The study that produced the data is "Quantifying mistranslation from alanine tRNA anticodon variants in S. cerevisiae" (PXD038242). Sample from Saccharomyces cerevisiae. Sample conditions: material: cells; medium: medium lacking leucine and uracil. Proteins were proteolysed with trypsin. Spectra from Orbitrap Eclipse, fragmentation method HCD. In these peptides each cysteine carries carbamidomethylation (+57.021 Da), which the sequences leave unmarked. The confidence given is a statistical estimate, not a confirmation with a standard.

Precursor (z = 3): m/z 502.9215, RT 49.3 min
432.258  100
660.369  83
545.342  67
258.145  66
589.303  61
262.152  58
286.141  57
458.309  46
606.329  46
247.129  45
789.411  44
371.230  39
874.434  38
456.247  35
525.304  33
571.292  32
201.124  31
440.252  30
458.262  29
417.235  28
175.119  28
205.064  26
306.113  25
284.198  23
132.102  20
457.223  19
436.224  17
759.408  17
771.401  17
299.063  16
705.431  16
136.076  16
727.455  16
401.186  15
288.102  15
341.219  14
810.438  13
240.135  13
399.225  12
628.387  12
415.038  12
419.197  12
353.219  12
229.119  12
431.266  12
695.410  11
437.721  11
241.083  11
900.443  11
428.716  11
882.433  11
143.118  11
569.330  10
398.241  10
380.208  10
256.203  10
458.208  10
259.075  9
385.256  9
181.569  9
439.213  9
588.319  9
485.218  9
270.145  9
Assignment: SK(ac)LSMEEDLK(ac)SR (prob. 70%); (ac)-SKLSMEEDLK(ac)SR (prob. 15%)
These differ only in where the modification sits.
Protein's organism: Saccharomyces cerevisiae
Labelled peaks, taking the likeliest candidate:
- 143.118: imm K(ac)
- 175.119: y1+
- 201.124: internal-LS
- 229.119: internal-DL
- 240.135: b2-H2O+
- 256.203: internal-K(ac)L-CO
- 258.145: b2+
- 262.152: y2+
- 284.198: internal-K(ac)L
- 353.219: b3-H2O+
- 371.230: b3+
- 399.225: internal-DLK(ac)
- 432.258: y3+
- 440.252: b4-H2O+
- 458.262: b4+
- 545.342: y4+
- 571.292: b5-H2O+
- 589.303: b5+
- 660.369: y5+
- 771.401: y6-H2O+
- 789.411: y6+
- 900.443: y7-H2O+